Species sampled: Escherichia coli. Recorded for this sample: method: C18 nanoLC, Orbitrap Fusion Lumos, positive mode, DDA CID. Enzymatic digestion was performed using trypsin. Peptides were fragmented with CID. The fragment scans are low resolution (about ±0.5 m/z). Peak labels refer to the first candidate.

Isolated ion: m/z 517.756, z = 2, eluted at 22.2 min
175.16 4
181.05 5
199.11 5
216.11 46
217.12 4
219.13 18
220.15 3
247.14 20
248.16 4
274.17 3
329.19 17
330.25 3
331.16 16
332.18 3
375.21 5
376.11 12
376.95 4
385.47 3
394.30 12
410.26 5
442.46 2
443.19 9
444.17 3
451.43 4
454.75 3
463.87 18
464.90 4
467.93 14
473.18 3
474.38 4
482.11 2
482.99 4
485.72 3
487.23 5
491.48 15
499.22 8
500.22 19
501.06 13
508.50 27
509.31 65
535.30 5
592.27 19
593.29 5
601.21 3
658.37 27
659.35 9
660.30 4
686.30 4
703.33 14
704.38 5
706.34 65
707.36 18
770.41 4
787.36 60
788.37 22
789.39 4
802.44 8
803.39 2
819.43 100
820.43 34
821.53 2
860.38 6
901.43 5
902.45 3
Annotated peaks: 175.16 [y1 +R] | 274.17 [y2 +V] | 375.21 [y3 +T] | 535.30 [y4 +C[Carbamidomethyl]] | 592.27 [y5 +G] | 706.34 [y6 +N] | 819.43 [y7 +I] | 410.26 [y7++] | 216.11 [b2 +SQ] | 329.19 [b3 +I] | 443.19 [b4 +N] | 500.22 [b5 +G] | 660.30 [b6 +C[Carbamidomethyl]] | 860.38 [b8 +TV] | 802.44 [y7-NH3] | 199.11 [b2-NH3] | 444.17 [b4 isotope] | 593.29 [y5 isotope] | 707.36 [y6 isotope] | 803.39 [y7-NH3 isotope] | 820.43 [y7 isotope]
Leading candidate: SQINGC[Carbamidomethyl]TVR, probability 99%
PTMs: carbamidomethylation on C6 | Chemical formula: C40H71N15O15S | Calculated monoisotopic mass: 1033.4975 Da | Bonds covered: 7 of 8 | Observed mass: 1033.497 Da